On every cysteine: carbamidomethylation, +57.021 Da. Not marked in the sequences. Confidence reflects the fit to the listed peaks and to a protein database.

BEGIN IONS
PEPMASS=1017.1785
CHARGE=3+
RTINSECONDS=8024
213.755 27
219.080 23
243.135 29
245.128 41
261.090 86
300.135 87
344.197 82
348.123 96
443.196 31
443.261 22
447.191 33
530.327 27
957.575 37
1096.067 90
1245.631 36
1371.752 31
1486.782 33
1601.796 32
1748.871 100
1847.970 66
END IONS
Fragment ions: 530.327 (y6), 957.575 (y10), 1371.752 (y14), 1486.782 (y15), 1601.796 (y16), 1748.871 (y17), 1096.067 (y21²⁺), 1245.631 (y25²⁺), 447.191 (b4), 300.135 (b3-H2O), 219.080 (internal SM), 243.135 (internal EL), 245.128 (internal PF), 261.090 (internal ME), 344.197 (internal PFV), 348.123 (internal SME)
Sequences that fit:
1. VSMELGGNAPFVVFDDADLDKAVEGALAAK [90%]
Molecular formula: C135H213N33O45S | Theoretical neutral mass: 3048.5114 Da | Backbone bonds with an ion: 9 of 29 | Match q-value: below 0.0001

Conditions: The specimen is from Microbacterium sp. Conditions of this sample: strain: Viu2A. The digesting enzyme was trypsin. Recorded on Q Exactive HF.